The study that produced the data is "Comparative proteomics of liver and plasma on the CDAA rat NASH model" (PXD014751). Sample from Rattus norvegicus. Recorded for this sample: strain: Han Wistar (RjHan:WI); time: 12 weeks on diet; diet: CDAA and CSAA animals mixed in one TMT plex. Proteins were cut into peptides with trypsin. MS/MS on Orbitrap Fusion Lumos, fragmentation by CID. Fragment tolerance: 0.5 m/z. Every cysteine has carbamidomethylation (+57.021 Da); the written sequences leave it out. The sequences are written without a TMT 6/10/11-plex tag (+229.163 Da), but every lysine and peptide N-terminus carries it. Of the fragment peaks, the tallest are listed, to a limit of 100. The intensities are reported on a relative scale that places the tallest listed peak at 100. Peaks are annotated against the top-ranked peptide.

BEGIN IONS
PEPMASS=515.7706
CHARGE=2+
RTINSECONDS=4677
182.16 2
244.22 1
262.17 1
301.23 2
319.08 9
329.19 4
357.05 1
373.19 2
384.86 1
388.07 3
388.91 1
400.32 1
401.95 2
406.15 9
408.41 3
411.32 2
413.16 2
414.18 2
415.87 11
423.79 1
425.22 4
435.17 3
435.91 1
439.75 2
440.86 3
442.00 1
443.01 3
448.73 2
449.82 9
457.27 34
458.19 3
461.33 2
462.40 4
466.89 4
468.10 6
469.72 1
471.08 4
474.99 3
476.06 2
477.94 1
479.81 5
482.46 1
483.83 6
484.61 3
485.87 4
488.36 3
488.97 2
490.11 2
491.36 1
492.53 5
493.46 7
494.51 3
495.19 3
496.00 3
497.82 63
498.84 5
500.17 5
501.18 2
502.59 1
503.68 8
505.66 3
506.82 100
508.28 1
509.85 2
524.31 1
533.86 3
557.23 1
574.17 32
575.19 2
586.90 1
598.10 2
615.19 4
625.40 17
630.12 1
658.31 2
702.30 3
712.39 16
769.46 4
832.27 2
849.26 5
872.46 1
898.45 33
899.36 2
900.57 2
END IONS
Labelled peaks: y3 = 319.08, y4 = 406.15, y6 = 574.17, y7 = 702.30, b1 = 329.19, b2 = 457.27, b4 = 625.40, b5 = 712.39, b6 = 769.46, b7 = 898.45, y4-H2O = 388.07, a1 = 301.23, p-H2O++ = 506.82, y4-H2O M+1 = 388.91, b2 M+1 = 458.19, y6 M+1 = 575.19, b7 M+1 = 899.36
Best candidate: VQPASGEN
Assignment confidence: very strong
Other possibilities: none
Modified residues: only the fixed ones; Precursor error: -2.6 ppm; Intensity explained: 52%; Bond coverage: 6 of 7; From protein: Oxysterol-binding protein (Osbp, D4A9D8); Specificity: one end was not made by the enzyme